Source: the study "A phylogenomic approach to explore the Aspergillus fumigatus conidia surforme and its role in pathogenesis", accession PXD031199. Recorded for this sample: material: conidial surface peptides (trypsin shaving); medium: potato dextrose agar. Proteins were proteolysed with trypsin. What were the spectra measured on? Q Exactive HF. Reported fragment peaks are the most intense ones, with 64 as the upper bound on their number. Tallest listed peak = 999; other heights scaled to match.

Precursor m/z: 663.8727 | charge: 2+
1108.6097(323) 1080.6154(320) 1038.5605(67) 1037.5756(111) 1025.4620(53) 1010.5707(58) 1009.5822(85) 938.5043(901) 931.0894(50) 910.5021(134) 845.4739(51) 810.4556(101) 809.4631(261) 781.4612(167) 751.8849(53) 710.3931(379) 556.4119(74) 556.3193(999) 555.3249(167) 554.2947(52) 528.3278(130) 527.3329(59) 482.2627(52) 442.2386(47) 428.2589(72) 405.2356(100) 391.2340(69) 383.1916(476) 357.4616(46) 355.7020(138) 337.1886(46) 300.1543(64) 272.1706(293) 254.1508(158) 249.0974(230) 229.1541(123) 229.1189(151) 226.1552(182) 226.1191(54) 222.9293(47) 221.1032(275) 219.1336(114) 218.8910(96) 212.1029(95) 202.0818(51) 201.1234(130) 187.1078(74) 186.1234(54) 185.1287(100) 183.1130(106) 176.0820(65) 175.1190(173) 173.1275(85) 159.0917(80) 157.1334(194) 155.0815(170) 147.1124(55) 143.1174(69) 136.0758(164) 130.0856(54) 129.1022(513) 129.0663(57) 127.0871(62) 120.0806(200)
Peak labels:
219.13,y2 +IS
428.26,b4
556.32,b5 +Q
710.39,b7 +PG
355.70,b7²⁺
809.46,b8 +V
405.24,b8²⁺
938.50,b9 +E
1037.58,b10 +V
1108.61,b11 +A
201.12,y2-H2O
528.33,a5
1009.58,a10
1080.62,a11
254.15,internal-PGV
300.15,internal-EVA
383.19,internal-PGVE
482.26,internal-PGVEV
Ranked matches:
1) RVTAQPGVEVAIS - very strong, 99%
Theoretical neutral mass: 1325.7303 Da; Precursor mass error: +0.4 ppm; Share of listed intensity explained: 48%; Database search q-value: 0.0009; Precursor neutral mass: 1325.731 Da